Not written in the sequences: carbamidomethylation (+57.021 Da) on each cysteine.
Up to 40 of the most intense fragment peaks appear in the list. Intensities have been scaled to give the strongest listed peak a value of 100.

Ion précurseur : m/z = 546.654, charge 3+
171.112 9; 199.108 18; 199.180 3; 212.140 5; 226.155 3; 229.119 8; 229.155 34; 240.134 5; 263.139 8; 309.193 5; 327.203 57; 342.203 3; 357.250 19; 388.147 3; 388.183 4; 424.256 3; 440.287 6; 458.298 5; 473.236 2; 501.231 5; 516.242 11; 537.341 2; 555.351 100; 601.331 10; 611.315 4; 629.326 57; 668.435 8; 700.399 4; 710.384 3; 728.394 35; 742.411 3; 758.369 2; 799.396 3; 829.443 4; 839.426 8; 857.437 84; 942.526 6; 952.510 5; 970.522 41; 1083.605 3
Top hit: KSGDAGIVELIPTKPL
Match probability: 99%
Also possible: none close
Chemical formula: C74H128N18O23 | Explained intensity: 94% | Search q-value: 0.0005 | Protein's organism: Caenorhabditis elegans
Ions assigned: internal GI at 171.112, b2-NH3 at 199.108, internal KP at 226.155, internal VE at 229.119, y2 at 229.155, internal PTK-H2O at 309.193, internal PTK at 327.203, internal IVE at 342.203, y3 at 357.250, b4 at 388.183, internal PTKP at 424.256, y4-H2O at 440.287, y4 at 458.298, b6 at 516.242, y5-H2O at 537.341, y5 at 555.351, a7 at 601.331, b7-H2O at 611.315, b7 at 629.326, y6 at 668.435, a8 at 700.399, b8-H2O at 710.384, b8 at 728.394, a9 at 829.443, b9-H2O at 839.426, b9 at 857.437, a10 at 942.526, b10-H2O at 952.510, b10 at 970.522, b11 at 1083.605

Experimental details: The material is from Caenorhabditis elegans. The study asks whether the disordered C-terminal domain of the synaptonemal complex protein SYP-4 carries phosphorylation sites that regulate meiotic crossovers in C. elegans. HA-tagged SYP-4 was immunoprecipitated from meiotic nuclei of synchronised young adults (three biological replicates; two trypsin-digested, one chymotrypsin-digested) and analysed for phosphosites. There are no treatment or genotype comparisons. Proteolytic enzyme: chymotrypsin.